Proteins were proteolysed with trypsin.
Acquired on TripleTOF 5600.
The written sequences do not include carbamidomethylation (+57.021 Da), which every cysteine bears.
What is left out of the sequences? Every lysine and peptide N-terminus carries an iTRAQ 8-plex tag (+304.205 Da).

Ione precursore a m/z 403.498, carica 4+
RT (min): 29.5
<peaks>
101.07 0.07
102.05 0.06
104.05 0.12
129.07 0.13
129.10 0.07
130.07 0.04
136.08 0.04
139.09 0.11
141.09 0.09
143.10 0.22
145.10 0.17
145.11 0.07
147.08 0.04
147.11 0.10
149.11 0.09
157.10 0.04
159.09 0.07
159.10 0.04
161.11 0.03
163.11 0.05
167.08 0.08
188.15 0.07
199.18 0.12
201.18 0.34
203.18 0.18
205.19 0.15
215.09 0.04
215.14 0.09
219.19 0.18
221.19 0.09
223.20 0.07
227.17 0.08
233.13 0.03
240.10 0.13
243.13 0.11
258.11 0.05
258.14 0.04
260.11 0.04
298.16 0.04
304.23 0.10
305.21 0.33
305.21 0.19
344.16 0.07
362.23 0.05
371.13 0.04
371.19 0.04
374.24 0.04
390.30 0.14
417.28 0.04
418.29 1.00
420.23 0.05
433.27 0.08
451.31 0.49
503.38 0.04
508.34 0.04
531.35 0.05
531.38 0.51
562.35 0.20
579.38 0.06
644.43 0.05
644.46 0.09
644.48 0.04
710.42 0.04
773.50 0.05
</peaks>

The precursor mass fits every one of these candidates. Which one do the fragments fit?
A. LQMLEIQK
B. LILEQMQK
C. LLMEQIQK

B
Matched fragment ions of the b and y series: 3 for A, 7 for B and 4 for C.

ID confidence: 0.99
Peaks accounted for:
m/z 418.29: b1
m/z 531.38: b2
m/z 451.31: y1
m/z 562.35: y2-NH3
m/z 305.21: intact tag
m/z 390.30: a1
m/z 104.05: imm. M
m/z 644.46: b3
m/z 101.07: imm. Q
m/z 102.05: imm. E
m/z 579.38: y2
m/z 773.50: b4
m/z 503.38: a2
m/z 710.42: y3
m/z 371.19: int(LEQ)